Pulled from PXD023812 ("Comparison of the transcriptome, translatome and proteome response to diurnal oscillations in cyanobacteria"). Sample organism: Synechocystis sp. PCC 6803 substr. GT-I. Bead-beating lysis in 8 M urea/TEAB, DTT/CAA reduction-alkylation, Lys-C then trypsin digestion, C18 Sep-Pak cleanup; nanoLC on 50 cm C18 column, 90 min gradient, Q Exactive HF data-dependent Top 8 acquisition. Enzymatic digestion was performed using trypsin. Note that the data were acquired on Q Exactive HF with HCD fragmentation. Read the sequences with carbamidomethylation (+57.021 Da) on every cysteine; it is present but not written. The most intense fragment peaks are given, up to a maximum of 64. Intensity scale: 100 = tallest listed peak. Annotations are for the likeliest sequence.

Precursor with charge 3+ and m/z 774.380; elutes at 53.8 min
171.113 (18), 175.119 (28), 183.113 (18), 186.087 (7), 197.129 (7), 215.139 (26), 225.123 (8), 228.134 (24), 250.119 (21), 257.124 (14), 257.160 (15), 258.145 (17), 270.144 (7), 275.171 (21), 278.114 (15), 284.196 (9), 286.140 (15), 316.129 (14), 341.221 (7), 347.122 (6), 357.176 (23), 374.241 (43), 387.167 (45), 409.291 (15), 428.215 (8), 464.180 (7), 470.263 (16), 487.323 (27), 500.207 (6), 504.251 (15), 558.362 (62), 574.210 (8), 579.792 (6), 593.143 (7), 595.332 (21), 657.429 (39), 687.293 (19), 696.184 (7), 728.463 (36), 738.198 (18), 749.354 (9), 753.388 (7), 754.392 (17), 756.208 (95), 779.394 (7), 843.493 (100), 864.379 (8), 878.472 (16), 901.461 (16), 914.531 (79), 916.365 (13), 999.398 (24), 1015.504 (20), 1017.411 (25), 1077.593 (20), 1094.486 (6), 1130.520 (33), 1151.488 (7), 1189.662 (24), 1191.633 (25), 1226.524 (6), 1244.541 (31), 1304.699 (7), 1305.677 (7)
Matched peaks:
- y8, 843.493
- y9, 914.531
- y5, 558.362
- y3, 374.241
- y6, 657.429
- y7, 728.463
- b12, 1244.541
- y4, 487.323
- int(TL), 215.139
- b10, 1017.411
- y11, 1191.633
- int(LN), 228.134
- b10-H2O, 999.398
- int(ADAV), 357.176
- int(NY-CO), 250.119
- y2, 275.171
- y10, 1077.593
- b7, 687.293
- int(AV), 171.113
- y2-NH3, 258.145
- int(DAV), 286.140
- y2-H2O, 257.160
- int(NY), 278.114
- b3, 257.124
- b9, 916.365
- int(VAI), 284.196
- b6, 574.210
- int(GQ), 186.087
- int(NYAD), 464.180
- int(TL-H2O), 197.129
- int(IVQ), 341.221
- b12-H2O, 1226.524
Hits:
* AGQSDDLNDTLNYADAVAIVQK [0.99]
Molecular formula: C98H157N27O38; Theoretical neutral mass: 2320.1183 Da; Matched intensity: 60%; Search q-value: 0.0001; Species: Synechocystis sp.; Observed mass: 2320.118 Da; Residues whose order the peaks leave open: A1-Q3, S4-D6, N8-D9, Q21-K22